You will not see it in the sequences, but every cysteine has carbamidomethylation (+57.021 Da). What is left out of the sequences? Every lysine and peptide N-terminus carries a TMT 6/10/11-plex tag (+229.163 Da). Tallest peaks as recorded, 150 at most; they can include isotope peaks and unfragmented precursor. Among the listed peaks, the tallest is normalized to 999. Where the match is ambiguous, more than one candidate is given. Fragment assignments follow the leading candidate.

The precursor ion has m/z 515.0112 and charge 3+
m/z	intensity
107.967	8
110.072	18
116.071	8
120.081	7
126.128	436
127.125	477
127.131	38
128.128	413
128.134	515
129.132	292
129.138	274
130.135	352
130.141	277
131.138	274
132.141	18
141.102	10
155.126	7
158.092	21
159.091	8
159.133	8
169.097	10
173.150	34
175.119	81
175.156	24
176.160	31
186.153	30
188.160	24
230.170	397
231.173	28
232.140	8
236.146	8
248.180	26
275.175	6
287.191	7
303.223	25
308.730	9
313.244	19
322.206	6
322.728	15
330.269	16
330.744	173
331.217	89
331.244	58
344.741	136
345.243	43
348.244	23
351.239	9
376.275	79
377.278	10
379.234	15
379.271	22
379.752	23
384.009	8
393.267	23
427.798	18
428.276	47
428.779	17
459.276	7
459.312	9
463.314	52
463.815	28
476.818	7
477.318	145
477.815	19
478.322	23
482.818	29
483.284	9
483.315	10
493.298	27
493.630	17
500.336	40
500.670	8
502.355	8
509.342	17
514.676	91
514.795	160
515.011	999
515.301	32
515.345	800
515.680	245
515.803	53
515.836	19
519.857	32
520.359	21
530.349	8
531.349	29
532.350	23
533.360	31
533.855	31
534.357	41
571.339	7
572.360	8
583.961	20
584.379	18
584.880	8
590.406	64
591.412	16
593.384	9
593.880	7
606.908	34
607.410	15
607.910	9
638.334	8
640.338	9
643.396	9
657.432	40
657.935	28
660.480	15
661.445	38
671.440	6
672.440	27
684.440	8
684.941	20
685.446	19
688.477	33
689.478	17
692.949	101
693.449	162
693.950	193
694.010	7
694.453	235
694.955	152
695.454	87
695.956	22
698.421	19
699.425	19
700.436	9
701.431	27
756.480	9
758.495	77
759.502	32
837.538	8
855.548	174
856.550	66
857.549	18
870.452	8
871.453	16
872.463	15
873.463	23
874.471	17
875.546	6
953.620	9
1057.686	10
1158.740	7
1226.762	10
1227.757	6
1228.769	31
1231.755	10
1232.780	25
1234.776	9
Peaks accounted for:
  376.275 y1 +K
  590.406 y3 +LT
  661.445 y4 +A
  758.495 y5 +P
  379.752 y5^2+
  855.548 y6 +P
  428.276 y6^2+
  606.908 y7^2+ +K
  331.217 b1 +T
  688.477 b2 +K
  344.741 b2^2+
  393.267 b3^2+ +P
  953.620 b5 +PA
  533.855 b6^2+ +L
  584.379 b7^2+ +T
  459.312 y2-H2O
  287.191 y3-NH3^2+
  837.538 y6-H2O
  303.223 a1
  660.480 a2
  515.011 parent^3+
  379.234 internal PPAL
  230.170 intact tag
  126.128 reporter ion
  127.125 reporter ion
  127.131 reporter ion
  128.128 reporter ion
  128.134 reporter ion
  129.132 reporter ion
  129.138 reporter ion
  130.135 reporter ion
  130.141 reporter ion
  131.138 reporter ion
  132.141 reporter ion isotope
  231.173 intact tag isotope
  345.243 b2^2+ isotope
  377.278 y1 isotope
  428.779 y6^2+ isotope
  515.345 parent^3+ isotope
  515.680 parent^3+ 2nd isotope
  534.357 b6^2+ isotope
  584.880 b7^2+ isotope
  591.412 y3 isotope
  607.410 y7^2+ isotope
  607.910 y7^2+ 2nd isotope
  689.478 b2 isotope
  759.502 y5 isotope
  856.550 y6 isotope
  857.549 y6 2nd isotope
Rank 1: TKPPALTK
Match probability: 0.99
Mods: only the fixed ones | Chemical formula: C63[13C]12H130N13[15N]3O17 | Calculated monoisotopic mass: 1542.0113 Da | Bond coverage: 7 of 7 | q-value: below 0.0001 | Protein: INO80 complex subunit D (Ino80d, Q66JY2) | Position in protein: 533-540 | Taxon: Mus musculus

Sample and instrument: In terms of species, the sample is from Mus musculus. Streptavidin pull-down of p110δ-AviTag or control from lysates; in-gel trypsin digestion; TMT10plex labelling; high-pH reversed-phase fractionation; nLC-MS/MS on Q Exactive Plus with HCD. The sample: material: CD4+ T cell blasts; extract: streptavidin affinity purification; mixed: p110δ-AviTag vs control pull-down, unstimulated vs TCR-stimulated. The protease here was trypsin. Instrument: Q Exactive Plus; fragmentation: HCD.